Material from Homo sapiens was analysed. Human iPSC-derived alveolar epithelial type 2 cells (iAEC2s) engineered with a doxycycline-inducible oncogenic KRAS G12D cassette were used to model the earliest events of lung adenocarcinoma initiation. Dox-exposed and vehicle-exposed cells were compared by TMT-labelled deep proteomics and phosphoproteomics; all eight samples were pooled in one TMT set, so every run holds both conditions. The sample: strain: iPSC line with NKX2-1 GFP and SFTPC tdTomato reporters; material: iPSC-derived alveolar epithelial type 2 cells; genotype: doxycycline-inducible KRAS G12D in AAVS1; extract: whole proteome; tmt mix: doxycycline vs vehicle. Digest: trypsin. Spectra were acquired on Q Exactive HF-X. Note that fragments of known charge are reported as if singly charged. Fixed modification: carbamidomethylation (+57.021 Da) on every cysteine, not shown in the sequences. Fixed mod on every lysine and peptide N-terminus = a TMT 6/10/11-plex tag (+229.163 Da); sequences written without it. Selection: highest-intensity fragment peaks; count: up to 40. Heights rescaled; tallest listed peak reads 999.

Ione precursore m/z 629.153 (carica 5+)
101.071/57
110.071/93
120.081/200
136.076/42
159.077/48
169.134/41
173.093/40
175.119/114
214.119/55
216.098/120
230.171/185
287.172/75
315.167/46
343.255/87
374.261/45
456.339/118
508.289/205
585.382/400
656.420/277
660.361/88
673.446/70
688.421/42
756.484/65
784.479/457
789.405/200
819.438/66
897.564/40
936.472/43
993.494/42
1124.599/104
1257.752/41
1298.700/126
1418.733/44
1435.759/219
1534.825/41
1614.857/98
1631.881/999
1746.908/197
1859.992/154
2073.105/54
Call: LLEAQIATGGVIDPVHSHRVPVDVAYR [99%]
Elemental formula: C138[13C]4H230N39[15N]O40; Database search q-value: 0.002; Measured neutral mass: 3140.729 Da; Order taken from the database: A7-T8, G9-V11, S17-V20, P21-D23, V24-Y26
Annotation: 175.119 [y1 +R], 508.289 [y4 +VAY], 819.438 [y7 +PVD], 1298.700 [y11], 1435.759 [y12 +H], 1534.825 [y13 +V], 1631.881 [y14 +P], 1746.908 [y15 +D], 1859.992 [y16 +I], 2073.105 [y19 +GGV], 343.255 [b1 +L], 456.339 [b2 +L], 585.382 [b3 +E], 656.420 [b4 +A], 784.479 [b5 +Q], 897.564 [b6 +I], 1418.733 [y12-NH3], 1614.857 [y14-NH3], 756.484 [a5], 159.077 [internal TG], 173.093 [internal AT], 214.119 [internal GGV], 216.098 [internal TGG], 315.167 [internal TGGV], 101.071 [Imm-Q], 110.071 [Imm-H], 136.076 [Imm-Y], 230.171 [tag ion]